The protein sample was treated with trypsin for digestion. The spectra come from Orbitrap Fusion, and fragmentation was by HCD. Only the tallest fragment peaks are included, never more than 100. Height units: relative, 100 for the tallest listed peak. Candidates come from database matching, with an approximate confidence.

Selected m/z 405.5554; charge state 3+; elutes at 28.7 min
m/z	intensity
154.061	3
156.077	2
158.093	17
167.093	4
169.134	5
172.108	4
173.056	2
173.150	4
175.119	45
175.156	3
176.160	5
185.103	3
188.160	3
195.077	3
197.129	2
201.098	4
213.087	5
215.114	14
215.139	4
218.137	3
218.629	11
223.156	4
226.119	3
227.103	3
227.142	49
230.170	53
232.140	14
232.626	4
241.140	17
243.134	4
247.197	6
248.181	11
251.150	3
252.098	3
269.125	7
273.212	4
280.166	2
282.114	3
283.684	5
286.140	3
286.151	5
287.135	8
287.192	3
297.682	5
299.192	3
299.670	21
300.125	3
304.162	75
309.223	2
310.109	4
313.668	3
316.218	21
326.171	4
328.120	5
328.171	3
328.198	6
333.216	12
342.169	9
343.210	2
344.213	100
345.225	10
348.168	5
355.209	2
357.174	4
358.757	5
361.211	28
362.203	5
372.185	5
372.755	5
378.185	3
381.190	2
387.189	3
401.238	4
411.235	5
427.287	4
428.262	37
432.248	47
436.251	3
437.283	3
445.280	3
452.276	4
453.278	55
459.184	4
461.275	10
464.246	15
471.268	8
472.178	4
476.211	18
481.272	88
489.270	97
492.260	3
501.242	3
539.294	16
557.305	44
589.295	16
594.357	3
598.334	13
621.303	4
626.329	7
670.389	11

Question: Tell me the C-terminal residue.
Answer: Arginine (R)

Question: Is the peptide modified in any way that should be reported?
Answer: Modified: yes (a TMT 6/10/11-plex tag on the N-terminus and oxidation on M5).

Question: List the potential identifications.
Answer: [TMT6plex]-NHLEM[Oxidation]IGR - confident, 99%

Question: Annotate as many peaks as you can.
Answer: y1-NH3 (158.09) | y1 (175.12) | y2-NH3 (215.11) | tag ion (230.17) | y2 (232.14) | b2-NH3^2 (232.63) | b2^2 (241.14) | b3^2 (297.68) | a1 (316.22) | y3-NH3 (328.20) | b1 (344.21) | y3 (345.23) | b4^2 (362.20) | y4-CH4SO (428.26) | a2 (453.28) | b2-NH3 (464.25) | b2 (481.27) | y4 (492.26) | y5-CH4SO (557.31) | b3 (594.36) | y5 (621.30) | y6-CH4SO (670.39)